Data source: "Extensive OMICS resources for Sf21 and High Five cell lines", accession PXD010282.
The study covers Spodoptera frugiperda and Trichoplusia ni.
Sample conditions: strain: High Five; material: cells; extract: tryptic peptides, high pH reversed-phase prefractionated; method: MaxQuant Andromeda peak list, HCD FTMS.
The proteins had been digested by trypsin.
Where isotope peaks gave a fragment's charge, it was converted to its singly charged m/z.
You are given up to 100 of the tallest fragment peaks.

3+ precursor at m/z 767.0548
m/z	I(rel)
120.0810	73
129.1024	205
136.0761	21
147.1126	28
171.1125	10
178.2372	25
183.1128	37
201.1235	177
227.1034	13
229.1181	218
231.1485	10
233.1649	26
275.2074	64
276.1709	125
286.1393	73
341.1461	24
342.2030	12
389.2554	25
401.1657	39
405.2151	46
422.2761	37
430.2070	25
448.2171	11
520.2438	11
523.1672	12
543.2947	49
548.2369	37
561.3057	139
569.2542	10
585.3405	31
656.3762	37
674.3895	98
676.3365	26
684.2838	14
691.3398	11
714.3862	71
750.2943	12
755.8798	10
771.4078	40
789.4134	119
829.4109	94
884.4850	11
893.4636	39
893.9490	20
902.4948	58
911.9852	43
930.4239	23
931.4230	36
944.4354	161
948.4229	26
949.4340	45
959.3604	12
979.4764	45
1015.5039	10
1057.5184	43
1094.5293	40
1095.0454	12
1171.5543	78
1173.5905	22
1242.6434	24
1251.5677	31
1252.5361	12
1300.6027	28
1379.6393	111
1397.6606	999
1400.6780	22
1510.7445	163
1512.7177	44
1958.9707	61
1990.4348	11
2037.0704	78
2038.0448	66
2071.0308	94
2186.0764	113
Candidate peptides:
* IDLGDFKLPENLN[Deamidated]DEYFKK, 99%
PTMs: deamidation on N13; Matched intensity: 75%; Precursor neutral mass: 2298.143 Da
Peak labels: 120.08 = immonium F; 129.10 = y1-H2O; 136.08 = immonium Y; 147.11 = y1; 171.11 = internal LG; 201.12 = a2; 227.10 = internal PE; 229.12 = b2; 275.21 = y2; 276.17 = internal FK; 286.14 = internal DLG; 341.15 = internal PEN; 342.20 = b3; 389.26 = internal FKL; 401.17 = internal DLGD; 422.28 = y3; 448.22 = internal GDFK; 523.17 = internal N[Deamidated]DEY; 569.25 = internal PENLN[Deamidated]; 585.34 = y4; 684.28 = internal PENLN[Deamidated]D; 714.39 = y5; 755.88 = y12 2+; 771.41 = b7-H2O; 789.41 = b7; 829.41 = y6; 884.49 = b8-H2O; 893.46 = y14 2+; 902.49 = b8; 930.42 = b16-H2O 2+; 944.44 = y7; 979.48 = y16 2+; 1057.52 = y8; 1171.55 = y9; 1242.64 = b11; 1300.60 = y10; 1379.64 = y11-H2O; 1397.66 = y11; 1510.74 = y12; 2071.03 = y17; 2186.08 = y18